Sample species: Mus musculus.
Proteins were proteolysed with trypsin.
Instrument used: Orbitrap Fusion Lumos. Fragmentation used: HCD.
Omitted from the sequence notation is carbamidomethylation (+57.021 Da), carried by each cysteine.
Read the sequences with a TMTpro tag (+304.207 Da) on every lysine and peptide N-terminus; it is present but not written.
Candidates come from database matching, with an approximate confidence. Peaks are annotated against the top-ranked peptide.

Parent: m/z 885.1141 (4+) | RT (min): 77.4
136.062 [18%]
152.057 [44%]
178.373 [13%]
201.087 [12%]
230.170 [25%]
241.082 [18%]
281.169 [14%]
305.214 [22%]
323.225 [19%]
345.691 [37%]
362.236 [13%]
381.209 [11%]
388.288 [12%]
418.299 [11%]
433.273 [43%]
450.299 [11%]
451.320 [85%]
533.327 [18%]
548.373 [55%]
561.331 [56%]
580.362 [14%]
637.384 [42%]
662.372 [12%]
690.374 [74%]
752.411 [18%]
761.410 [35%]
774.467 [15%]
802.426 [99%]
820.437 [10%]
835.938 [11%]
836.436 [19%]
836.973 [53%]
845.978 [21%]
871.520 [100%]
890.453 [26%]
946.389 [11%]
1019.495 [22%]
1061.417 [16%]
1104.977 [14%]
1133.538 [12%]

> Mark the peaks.
451.320 (y1+ +K); 580.362 (y2+ +E); 637.384 (y3+ +G); 752.411 (y4+ +D); 362.236 (b1+ +G); 433.273 (b2+ +A); 561.331 (b3+ +Q); 690.374 (b4+ +E); 761.410 (b5+ +A); 890.453 (b6+ +E); 1019.495 (b7+ +E); 1133.538 (b8+ +N); 201.087 (internal EA); 305.214 (whole tag)

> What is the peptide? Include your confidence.
GAQEAEENPDADREFDDES(ph)S(ph)EDGEK
Match confidence: confident, 99%

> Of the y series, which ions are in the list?
y1, y2, y3 and y4.

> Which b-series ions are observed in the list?
b1, b2, b3, b4, b5, b6, b7 and b8.

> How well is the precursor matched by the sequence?
The expected m/z is 885.1141, making the error 0.0 ppm.

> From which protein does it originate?
Nuclear speckle splicing regulatory protein 1 (Nsrp1, Q5NCR9), residues 236 to 260.